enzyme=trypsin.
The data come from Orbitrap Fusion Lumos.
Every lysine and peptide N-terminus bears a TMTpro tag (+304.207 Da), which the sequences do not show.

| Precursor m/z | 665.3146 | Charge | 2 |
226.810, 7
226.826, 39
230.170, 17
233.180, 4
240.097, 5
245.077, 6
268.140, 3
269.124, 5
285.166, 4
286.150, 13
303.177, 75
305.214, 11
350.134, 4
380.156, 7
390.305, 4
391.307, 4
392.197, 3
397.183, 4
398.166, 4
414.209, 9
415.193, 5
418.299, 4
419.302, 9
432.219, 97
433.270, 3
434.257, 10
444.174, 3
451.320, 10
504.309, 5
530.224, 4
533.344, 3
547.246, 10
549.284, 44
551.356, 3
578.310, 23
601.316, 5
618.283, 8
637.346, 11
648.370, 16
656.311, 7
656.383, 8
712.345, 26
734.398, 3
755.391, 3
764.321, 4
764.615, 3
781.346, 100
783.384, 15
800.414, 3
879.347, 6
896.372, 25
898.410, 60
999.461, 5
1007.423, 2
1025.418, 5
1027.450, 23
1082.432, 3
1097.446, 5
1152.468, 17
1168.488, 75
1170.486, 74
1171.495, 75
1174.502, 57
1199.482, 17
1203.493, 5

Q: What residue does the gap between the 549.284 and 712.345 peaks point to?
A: The distance between the peaks is 163.061, which fits the residue mass of tyrosine (Y), 163.063.

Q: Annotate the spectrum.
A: 303.18 [y2 +QR] | 432.22 [y3 +E] | 547.25 [y4 +D] | 618.28 [y5 +A] | 781.35 [y6 +Y] | 896.37 [y7 +D] | 434.26 [b1 +E] | 549.28 [b2 +D] | 712.35 [b3 +Y] | 783.38 [b4 +A] | 898.41 [b5 +D] | 1027.45 [b6 +E] | 285.17 [y2-H2O] | 286.15 [y2-NH3] | 414.21 [y3-H2O] | 415.19 [y3-NH3] | 530.22 [y4-NH3] | 764.32 [y6-NH3] | 879.35 [y7-NH3] | 755.39 [a4] | 999.46 [a6] | 656.31 [parent-H2O 2+] | 245.08 [int DE] | 350.13 [int DYA] | 444.17 [int ADEQ] | 305.21 [intact tag]

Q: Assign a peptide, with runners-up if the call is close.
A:
  EDYADEQR [confident, 99%]

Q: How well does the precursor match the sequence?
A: theoretical_mz=665.3157; error=-1.7 ppm.

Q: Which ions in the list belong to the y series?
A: y2, y3, y4, y5, y6 and y7.

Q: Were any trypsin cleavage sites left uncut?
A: No, none.